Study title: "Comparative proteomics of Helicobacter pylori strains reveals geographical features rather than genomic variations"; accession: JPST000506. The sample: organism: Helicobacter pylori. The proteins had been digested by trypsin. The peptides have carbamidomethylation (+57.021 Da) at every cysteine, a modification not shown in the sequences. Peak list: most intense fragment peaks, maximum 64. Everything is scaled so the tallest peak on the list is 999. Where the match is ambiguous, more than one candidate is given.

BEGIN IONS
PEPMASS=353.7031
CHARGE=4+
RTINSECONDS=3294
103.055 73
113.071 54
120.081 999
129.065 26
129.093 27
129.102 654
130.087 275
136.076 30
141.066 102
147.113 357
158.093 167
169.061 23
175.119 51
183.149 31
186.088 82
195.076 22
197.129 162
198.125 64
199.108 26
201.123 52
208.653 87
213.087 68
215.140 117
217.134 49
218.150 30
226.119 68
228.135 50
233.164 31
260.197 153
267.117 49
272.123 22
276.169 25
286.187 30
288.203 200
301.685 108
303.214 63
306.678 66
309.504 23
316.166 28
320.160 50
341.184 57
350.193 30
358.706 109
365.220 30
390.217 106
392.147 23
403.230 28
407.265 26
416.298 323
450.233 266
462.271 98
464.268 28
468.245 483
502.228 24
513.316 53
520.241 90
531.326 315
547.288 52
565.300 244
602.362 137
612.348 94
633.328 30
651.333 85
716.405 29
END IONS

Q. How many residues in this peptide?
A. Number of residues: 12.

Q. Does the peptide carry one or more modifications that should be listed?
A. No, nothing to report.

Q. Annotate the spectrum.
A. y1 +K 147.11, y2 +R 303.21, y3 +L 416.30, y3++ 208.65, y4 +D 531.33, y5 +A 602.36, y5++ 301.69, y6 +N 716.41, y6++ 358.71, y1-H2O 129.10, y1-NH3 130.09, y2-NH3 286.19, y4-H2O 513.32, y6-NH3++ 350.19, b4-H2O 468.25, b5-H2O 565.30, a2 215.14, int KDP 341.18

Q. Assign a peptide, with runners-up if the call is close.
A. EIKDPLNADLRK
Match confidence: very high, 99%